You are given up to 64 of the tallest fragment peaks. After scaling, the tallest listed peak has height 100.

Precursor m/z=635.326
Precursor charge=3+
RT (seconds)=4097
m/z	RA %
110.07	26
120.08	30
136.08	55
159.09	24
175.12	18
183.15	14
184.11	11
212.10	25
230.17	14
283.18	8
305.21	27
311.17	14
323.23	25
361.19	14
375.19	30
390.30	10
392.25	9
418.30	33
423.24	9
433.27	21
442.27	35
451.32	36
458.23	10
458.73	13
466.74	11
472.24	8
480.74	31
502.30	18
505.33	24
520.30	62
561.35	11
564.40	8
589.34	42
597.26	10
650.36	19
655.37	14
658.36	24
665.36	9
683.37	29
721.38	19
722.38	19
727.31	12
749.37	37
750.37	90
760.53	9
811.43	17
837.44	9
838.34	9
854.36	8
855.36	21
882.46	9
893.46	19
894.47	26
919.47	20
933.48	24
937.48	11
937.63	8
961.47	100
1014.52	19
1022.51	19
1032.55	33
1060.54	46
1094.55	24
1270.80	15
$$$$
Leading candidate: [TMTpro]-QSYQAEGWQVFTR
Confidence: high, 99%
Mods: a TMTpro tag on the N-terminus
Explained intensity: 27%
Backbone bonds with an ion: 9 of 12
From protein: Mitochondrial basic amino acids transporter (Slc25a29, Q5HZE0)
Taxon: Rattus norvegicus
Precursor neutral mass: 1902.956 Da
Fragment matches: 520.30 b2 | 136.08 imm. Y | 120.08 imm. F | 683.37 b3 | 305.21 whole tag | 159.09 imm. W | 433.27 b1 | 893.46 y7 | 650.36 y5 | 1022.51 y8 | 175.12 y1 | 502.30 b2-H2O | 811.43 b4 | 655.37 a3 | 882.46 b5 | 423.24 y3 | 665.36 b3-H2O

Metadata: Origin (species): Rattus norvegicus. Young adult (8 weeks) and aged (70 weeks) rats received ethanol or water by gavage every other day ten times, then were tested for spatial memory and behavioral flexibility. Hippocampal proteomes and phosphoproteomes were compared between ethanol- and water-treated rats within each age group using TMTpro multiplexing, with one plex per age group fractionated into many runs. Proteins were subjected to digestion with trypsin. Instrument used: Q Exactive HF.